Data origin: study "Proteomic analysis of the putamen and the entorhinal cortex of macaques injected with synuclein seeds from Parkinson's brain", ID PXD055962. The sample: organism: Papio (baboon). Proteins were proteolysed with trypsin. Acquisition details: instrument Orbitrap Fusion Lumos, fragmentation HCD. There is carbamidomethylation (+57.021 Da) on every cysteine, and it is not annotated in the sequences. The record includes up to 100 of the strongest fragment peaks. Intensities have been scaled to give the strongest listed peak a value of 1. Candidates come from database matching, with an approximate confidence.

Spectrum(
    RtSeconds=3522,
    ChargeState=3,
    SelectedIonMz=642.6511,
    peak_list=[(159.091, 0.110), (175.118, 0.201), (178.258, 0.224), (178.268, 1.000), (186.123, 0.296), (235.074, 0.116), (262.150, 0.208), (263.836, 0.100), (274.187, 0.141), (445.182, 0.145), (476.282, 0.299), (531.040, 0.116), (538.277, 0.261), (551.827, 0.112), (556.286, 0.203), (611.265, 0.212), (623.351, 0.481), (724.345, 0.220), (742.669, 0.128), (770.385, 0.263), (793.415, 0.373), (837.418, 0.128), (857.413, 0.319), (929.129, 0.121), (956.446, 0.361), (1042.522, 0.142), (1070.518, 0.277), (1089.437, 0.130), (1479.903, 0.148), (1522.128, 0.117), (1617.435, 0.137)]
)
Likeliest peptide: GFHTIPSTDISM[Oxidation]FTLSR
Conf.: very strong
Elemental formula: C85H132N22O27S; Monoisotopic mass: 1924.9353 Da; Error: -2.0 ppm; Protein: Voltage-dependent calcium channel gamma-3 subunit (CACNG3, A0A2I3M816); Neutral mass: 1924.931 Da
Fragment ions: y1 (175.12), y2 (262.15), y4 (476.28), y5 (623.35), y6 (770.39), y7 (857.41), b5 (556.29), b9 (956.45), y7-CH4SO (793.42), b5-H2O (538.28)